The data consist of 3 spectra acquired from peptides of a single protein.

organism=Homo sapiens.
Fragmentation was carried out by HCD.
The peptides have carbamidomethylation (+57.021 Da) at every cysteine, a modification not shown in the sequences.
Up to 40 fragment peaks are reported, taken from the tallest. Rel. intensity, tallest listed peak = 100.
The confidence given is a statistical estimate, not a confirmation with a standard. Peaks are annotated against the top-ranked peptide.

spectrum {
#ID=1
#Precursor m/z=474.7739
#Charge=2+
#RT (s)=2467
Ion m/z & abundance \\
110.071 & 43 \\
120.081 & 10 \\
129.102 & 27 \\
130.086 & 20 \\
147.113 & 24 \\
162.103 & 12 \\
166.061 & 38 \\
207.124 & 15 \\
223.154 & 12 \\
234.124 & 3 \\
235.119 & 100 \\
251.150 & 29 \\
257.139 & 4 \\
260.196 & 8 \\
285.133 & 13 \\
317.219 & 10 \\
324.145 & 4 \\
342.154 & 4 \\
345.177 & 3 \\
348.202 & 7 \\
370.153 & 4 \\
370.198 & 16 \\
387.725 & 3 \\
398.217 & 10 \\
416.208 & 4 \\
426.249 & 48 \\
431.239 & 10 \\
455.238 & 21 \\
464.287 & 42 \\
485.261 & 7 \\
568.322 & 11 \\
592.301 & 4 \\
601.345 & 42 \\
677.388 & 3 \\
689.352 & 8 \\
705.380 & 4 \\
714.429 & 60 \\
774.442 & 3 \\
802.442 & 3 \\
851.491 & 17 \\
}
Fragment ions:
ion	m/z
y1 +K	147.113
y2 +L	260.196
y3 +G	317.219
y4 +F	464.287
y5 +H	601.345
y6 +L	714.429
y7 +H	851.491
y7^2+	426.249
b2 +PH	235.119
b3 +L	348.202
b4 +H	485.261
b6 +FG	689.352
b6^2+	345.177
b7 +L	802.442
y1-18	129.102
y1-17	130.086
a2	207.124
a7	774.442
HL-28 internal	223.154
HL internal	251.150
HF-28 internal	257.139
HF internal	285.133
HFG internal	342.154
LHF internal	398.217
LHFG internal	455.238
Imm-H	110.071
Imm-F	120.081
Peptide candidates: {"PHLHFGLK": "99%"}

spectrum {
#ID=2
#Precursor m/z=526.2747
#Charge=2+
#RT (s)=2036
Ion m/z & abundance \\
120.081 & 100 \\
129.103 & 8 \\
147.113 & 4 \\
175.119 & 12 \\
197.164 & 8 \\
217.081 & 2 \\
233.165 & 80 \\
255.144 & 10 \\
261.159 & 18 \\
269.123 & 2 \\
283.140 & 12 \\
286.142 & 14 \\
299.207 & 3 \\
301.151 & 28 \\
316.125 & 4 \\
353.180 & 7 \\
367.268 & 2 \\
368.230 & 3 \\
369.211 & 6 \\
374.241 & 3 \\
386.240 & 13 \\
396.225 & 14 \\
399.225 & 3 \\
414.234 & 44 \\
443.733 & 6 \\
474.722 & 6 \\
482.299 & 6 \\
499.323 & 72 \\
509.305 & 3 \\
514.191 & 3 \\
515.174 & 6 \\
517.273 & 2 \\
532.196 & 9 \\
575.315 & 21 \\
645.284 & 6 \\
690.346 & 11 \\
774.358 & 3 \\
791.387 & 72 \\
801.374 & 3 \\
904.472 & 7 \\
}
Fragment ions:
ion	m/z
y1 +K	147.113
y3 +NI	374.241
y5 +SN	575.315
y6 +D	690.346
y7 +T	791.387
y8 +L	904.472
b2 +FL	261.159
y1-18	129.103
y7-17	774.358
y8-18^2+	443.733
a2	233.165
precursor-18^2+	517.273
TD internal	217.081
SNN internal	316.125
Imm-F	120.081
Peptide candidates: {"FLTDSNNIK": "99%"}

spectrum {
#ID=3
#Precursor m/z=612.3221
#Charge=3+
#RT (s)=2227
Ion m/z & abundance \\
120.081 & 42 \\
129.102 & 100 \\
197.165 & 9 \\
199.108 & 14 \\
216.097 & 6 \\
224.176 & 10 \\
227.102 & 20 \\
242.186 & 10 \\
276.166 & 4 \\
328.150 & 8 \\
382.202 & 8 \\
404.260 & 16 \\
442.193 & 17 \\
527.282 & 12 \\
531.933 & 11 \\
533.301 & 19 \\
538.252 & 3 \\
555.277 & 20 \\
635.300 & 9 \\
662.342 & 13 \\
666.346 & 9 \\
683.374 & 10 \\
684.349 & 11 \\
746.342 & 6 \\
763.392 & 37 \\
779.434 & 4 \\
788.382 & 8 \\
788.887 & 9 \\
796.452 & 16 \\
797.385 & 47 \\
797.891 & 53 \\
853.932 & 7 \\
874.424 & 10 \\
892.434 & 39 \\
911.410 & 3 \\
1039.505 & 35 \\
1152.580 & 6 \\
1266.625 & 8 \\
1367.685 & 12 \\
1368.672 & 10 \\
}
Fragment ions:
ion	m/z
y3 +TRK	404.260
y4 +E	533.301
y5 +E	662.342
y6 +T	763.392
y6^2+	382.202
y7 +E	892.434
y8 +F	1039.505
y9 +L	1152.580
y10 +N	1266.625
y11 +T	1367.685
y11^2+	684.349
y13^2+ +PE	797.385
y14^2+ +L	853.932
b2 +KL	242.186
b6	683.374
b7 +L	796.452
y1-18	129.102
y7-18	874.424
y13-18^2+	788.382
y13-17^2+	788.887
b2-18	224.176
b5-18^2+	276.166
b6-17	666.346
b7-17	779.434
PE-28 internal	199.108
TN internal	216.097
PE internal	227.102
PET internal	328.150
PETN internal	442.193
PETNL internal	555.277
Imm-F	120.081
y13^2+ iso1	797.891
Peptide candidates: {"KLPETNLFETEETRK": "99%"}

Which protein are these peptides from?
Lysine--tRNA ligase (KARS1, Q15046).

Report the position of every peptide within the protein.
PHLHFGLK (214-221), KLPETNLFETEETRK (407-421), FLTDSNNIK (557-565).

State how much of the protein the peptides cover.
The protein has 597 residues and they cover 32 of them (5%).